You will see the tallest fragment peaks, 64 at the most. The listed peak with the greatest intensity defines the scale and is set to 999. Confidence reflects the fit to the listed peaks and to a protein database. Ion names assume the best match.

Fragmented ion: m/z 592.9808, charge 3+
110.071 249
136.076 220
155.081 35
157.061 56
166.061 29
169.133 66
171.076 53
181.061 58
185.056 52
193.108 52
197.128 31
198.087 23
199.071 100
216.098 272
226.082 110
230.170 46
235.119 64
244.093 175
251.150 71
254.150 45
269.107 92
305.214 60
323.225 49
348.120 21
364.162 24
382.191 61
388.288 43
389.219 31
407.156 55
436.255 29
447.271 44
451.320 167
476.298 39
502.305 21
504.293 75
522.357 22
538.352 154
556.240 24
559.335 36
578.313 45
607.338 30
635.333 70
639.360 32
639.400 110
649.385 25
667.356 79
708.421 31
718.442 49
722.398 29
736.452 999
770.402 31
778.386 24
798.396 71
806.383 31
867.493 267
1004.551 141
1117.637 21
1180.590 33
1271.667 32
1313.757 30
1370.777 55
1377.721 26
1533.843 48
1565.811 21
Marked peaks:
451.32: y1 +K[TMTpro]
538.35: y2 +S
639.40: y3 +T
736.45: y4 +P
867.49: y5 +M
1004.55: y6 +H
1117.64: y7 +L
1313.76: y9 +PV
1370.78: y10 +G
1533.84: y11 +Y
244.09: b2 +NE
407.16: b3 +Y
718.44: y4-H2O
226.08: b2-H2O
216.10: a2
155.08: GP internal
169.13: PV-CO internal
197.13: PV internal
251.15: LH internal
254.15: GPV internal
269.11: HM internal
382.19: LHM internal
447.27: PVLH internal
578.31: PVLHM internal
110.07: H immonium
136.08: Y immonium
305.21: cleaved tag
Candidate peptides:
- NEYGPVLHMPTSK[TMTpro] (99%)
Modified residues: a TMTpro tag on K13
Elemental formula: C73[13C]7H126N18[15N]2O23S
Calculated mass: 1775.9201 Da
Precursor error: +0.3 ppm
Matched intensity: 71%
Bond coverage: 10 of 12
From protein: Pleiotropic regulator 1 (Plrg1, Q9WUC8)
Taxon: Rattus norvegicus
Order not fixed by the main ion series: N1-E2, P5-V6

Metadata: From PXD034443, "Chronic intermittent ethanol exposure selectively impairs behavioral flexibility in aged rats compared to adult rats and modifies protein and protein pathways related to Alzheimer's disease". Species: Rattus norvegicus. Sample details: material: hippocampus; time: young adult (8 weeks old at start); tmt mix: ethanol gavage and water gavage rats; fraction: 22. Protease for the digest: trypsin. Acquisition instrument: Q Exactive HF.